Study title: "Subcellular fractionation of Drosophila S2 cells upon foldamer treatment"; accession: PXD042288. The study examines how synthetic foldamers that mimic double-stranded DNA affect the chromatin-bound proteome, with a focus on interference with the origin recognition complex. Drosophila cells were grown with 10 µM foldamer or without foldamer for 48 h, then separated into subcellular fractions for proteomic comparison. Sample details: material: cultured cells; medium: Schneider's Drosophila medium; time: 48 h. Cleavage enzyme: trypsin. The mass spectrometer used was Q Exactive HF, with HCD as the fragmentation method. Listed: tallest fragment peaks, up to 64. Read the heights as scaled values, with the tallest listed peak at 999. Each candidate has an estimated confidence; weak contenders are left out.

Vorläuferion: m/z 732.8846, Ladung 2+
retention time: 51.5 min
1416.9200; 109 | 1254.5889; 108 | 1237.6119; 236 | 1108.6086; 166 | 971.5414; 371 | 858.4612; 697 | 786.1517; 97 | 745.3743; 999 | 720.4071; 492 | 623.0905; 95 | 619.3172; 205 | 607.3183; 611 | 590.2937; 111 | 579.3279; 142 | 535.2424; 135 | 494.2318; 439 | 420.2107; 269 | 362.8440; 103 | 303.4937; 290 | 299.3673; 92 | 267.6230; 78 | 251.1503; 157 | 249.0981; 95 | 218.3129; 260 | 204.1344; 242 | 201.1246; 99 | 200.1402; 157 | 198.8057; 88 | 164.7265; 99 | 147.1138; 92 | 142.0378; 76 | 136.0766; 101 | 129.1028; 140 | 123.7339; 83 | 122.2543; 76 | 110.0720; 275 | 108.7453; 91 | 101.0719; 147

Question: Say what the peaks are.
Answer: imm(Q) 101.0719 | imm(H) 110.0720 | y1-H2O 129.1028 | y1 147.1138 | a2 201.1246 | y2 204.1344 | internal HL 251.1503 | y4 420.2107 | b4 494.2318 | y5 535.2424 | a5 579.3279 | b5-NH3 590.2937 | b5 607.3183 | b6 720.4071 | y7 745.3743 | y8 858.4612 | y9 971.5414 | y10 1108.6086

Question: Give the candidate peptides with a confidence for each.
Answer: DLQHLLPIDSEGK
Confidence: 90%

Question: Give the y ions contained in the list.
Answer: y1, y2, y4, y5, y7, y8, y9 and y10.

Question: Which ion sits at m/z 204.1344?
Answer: That peak, m/z 204.1344, is y2: the last 2 residues (GK), charge 1+.